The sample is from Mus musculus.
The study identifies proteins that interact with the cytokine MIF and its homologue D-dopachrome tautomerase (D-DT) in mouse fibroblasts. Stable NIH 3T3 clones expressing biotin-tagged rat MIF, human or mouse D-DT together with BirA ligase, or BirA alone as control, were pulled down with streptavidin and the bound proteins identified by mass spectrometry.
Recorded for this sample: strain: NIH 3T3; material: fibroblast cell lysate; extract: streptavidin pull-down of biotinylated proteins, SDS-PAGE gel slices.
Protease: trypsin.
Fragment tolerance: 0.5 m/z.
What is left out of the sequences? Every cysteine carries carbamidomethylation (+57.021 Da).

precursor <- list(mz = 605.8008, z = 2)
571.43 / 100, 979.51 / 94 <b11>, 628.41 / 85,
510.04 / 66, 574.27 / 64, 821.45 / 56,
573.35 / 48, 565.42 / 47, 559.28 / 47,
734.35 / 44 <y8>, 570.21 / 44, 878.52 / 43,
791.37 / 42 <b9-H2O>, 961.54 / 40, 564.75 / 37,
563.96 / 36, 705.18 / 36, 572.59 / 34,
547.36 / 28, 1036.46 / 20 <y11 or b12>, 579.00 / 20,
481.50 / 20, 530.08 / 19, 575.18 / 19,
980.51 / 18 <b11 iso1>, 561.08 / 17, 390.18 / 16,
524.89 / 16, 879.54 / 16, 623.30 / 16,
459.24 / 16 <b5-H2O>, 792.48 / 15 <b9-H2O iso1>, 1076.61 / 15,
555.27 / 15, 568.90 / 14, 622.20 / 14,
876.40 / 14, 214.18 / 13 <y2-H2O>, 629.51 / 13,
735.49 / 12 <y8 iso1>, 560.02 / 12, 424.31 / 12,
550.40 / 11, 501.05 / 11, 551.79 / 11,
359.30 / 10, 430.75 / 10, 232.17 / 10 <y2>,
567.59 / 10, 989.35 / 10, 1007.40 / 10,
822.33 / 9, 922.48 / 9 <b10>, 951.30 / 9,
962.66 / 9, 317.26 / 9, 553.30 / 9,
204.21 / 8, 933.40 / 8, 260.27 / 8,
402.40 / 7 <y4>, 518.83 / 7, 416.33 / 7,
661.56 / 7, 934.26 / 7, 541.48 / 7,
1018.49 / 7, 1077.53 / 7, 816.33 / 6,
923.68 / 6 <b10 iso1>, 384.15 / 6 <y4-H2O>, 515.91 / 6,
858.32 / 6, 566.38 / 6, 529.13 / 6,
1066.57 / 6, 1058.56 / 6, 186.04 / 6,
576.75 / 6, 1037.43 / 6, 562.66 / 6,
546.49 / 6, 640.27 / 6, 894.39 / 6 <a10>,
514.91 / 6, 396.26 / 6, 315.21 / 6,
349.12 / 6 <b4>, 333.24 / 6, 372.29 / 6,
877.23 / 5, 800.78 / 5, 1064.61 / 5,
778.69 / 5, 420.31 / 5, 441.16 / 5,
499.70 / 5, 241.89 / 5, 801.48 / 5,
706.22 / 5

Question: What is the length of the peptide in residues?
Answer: The peptide has 13 residues.

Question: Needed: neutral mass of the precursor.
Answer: The neutral mass is 1209.587 Da, from (m/z − 1.00728) × 2.

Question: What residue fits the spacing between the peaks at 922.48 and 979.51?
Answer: A residue mass of 57.02, that of glycine (G), matches the observed gap of 57.03.

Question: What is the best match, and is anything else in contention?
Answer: SSSSKSTGSLGGR (strong)

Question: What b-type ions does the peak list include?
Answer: b4, b10 and b11.

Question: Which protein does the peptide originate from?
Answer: Leucine zipper putative tumor suppressor 2 (Lzts2, Q91YU6), residues 276 to 288.

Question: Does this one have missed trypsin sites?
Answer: 1; cleavage was missed after K5.

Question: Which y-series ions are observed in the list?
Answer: y2, y4 and y8.